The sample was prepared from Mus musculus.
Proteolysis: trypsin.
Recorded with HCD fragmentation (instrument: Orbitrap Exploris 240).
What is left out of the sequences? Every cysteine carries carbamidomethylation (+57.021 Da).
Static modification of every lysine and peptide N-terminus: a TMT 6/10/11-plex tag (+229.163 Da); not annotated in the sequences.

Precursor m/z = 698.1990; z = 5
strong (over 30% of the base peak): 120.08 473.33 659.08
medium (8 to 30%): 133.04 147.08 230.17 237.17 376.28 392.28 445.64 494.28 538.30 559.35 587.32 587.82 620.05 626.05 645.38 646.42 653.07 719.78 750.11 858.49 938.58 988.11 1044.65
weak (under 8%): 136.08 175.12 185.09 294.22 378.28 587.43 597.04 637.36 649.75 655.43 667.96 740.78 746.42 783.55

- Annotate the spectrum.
  376.28 -> y1; 473.33 -> y2; 237.17 -> y2++; 645.38 -> y4; 746.42 -> y5; 587.43 -> b1; 294.22 -> b1++; 783.55 -> b3; 392.28 -> b3++; 667.96 -> b6++; 445.64 -> b6+++; 559.35 -> b9+++; 597.04 -> b10+++; 938.58 -> b11++; 626.05 -> b11+++; 988.11 -> b12++; 659.08 -> b12+++; 1044.65 -> b13++; 750.11 -> b14+++; 120.08 -> immonium F; 133.04 -> immonium C(cam); 230.17 -> intact tag

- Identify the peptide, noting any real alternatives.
  KPVPPKPEDLSVICFTSGTTGDPK
Probability correct: 0.99

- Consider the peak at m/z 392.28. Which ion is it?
  The peak at m/z 392.28 is assigned to b3++, which represents the first 3 residues (KPV), charge 2+.

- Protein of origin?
  Long-chain-fatty-acid--CoA ligase 5 (Acsl5, Q8JZR0), residues 246 to 269.

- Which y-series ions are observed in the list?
  y1, y2, y4 and y5.